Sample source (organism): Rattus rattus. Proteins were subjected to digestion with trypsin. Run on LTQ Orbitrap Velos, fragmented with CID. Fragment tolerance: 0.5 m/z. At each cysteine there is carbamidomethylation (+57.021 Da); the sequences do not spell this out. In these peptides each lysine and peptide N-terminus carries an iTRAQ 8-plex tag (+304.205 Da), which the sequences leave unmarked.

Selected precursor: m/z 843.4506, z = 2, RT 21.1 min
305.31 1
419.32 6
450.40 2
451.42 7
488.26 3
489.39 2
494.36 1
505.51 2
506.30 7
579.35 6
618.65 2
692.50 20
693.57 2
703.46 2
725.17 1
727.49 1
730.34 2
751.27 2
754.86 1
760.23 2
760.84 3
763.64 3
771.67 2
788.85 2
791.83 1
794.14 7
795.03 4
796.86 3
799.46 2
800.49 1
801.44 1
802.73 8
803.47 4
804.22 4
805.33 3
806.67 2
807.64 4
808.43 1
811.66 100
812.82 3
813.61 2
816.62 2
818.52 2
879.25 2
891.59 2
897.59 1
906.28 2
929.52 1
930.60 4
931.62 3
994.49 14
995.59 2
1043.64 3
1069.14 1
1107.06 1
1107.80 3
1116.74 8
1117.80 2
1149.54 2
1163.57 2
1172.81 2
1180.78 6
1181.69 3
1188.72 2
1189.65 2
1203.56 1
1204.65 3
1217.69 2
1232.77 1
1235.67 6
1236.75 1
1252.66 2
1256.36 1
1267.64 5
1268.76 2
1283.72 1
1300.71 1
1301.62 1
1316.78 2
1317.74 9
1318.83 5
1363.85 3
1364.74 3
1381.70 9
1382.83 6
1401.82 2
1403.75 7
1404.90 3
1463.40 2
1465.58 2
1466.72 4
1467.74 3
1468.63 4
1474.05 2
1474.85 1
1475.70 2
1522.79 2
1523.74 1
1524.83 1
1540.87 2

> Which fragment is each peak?
451.42 y1; 579.35 y3; 692.50 y4; 807.64 y5; 1180.78 y8; 1267.64 y9; 419.32 b1; 506.30 b2; 994.49 b6; 1235.67 b9; 1163.57 y8-NH3; 488.26 b2-H2O; 1217.69 b9-H2O; 693.57 y4+i; 995.59 b6+i; 1181.69 y8+i; 1236.75 b9+i; 1268.76 y9+i

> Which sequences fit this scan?
NSPM(+15.99)EDLGAK (99%)

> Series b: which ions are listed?
b1, b2, b6 and b9.

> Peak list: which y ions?
y1, y3, y4, y5, y8 and y9.